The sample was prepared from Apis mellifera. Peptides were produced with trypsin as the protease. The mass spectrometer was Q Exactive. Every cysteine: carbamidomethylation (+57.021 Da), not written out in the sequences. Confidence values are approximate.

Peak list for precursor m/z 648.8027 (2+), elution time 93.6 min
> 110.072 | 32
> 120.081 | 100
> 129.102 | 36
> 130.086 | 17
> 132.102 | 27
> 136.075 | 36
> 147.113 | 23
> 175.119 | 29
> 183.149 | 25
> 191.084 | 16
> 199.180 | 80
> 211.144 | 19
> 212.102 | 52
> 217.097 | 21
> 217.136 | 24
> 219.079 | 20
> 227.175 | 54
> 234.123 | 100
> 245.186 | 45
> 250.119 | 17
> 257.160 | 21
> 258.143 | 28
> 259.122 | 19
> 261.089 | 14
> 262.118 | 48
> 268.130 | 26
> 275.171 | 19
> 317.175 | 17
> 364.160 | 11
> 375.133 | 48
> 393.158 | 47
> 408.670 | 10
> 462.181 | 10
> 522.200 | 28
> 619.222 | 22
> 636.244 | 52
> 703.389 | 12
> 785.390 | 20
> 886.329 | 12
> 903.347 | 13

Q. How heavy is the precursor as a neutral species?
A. Applying (m/z − 1.00728) × 2 yields 1295.591 Da.

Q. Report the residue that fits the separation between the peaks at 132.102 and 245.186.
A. They sit 113.084 apart, and that matches leucine or isoleucine (L/I) (residue mass 113.084).

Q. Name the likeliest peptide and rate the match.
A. NFMENPTSMLL - high, 99%

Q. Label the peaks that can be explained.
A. 132.10 y1, 245.19 y2, 262.12 b2, 393.16 b3, 522.20 b4, 636.24 b5, 227.18 y2-H2O, 619.22 b5-NH3, 234.12 a2, 375.13 internal MEN, 120.08 imm(F)

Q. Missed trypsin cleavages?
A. Missed sites: 0.